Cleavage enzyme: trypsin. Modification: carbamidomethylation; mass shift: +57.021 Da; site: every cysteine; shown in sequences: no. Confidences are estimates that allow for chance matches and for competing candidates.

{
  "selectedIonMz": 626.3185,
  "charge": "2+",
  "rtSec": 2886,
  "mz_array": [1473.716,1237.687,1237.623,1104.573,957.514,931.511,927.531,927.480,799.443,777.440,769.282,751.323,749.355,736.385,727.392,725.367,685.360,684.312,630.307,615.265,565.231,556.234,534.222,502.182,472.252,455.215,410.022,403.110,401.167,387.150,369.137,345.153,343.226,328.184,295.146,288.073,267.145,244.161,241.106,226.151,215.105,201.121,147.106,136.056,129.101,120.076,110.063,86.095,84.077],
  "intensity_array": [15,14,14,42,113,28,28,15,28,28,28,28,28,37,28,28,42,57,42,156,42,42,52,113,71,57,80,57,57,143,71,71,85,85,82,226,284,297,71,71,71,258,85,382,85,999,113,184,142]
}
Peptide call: FFDGDVDLVPK
How sure: fairly high, 90%
Modifications: none
Precursor error: +3.3 ppm
Share of listed intensity explained: 27%
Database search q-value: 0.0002
Fragment ions: y2 244.161; a2 267.145; L/I immonium 86.095; DGDV internal 387.150; y9 957.514; y1-H2O 129.101; VDL internal 328.184; y3 343.226; b2 295.146; y10 1104.573